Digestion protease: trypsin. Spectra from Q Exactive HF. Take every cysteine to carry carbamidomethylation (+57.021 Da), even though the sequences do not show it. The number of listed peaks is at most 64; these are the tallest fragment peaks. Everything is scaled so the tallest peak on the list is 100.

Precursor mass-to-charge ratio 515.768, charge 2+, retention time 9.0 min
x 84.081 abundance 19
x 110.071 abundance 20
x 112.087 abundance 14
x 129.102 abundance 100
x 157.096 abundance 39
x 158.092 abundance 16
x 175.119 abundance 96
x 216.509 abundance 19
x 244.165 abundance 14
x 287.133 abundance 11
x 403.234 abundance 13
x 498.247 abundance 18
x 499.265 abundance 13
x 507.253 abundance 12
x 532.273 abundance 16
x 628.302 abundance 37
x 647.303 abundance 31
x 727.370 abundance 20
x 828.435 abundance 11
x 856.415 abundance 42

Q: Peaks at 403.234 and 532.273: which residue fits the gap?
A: The spacing of 129.039 matches glutamate (E), whose residue mass is 129.043.

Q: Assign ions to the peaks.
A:
112.09	immonium R-NH3
129.10	a2
157.10	b2
158.09	y1-NH3
175.12	y1
287.13	y2-NH3
403.23	y3
499.27	b5
507.25	parent-NH3++
532.27	y4
628.30	b6
647.30	y5
727.37	b7
856.42	b8

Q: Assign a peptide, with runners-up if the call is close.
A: GVARDEVER (confidence 0.99)

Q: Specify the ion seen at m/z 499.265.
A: m/z 499.265 corresponds to b5, i.e. the first 5 residues (GVARD), charge 1+.

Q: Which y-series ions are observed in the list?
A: y1, y3, y4 and y5.

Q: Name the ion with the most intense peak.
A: Ion: a2. m/z: 129.102. Corresponds to the first 2 residues (GV), charge 1+, minus CO.

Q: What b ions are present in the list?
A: b2, b5, b6, b7 and b8.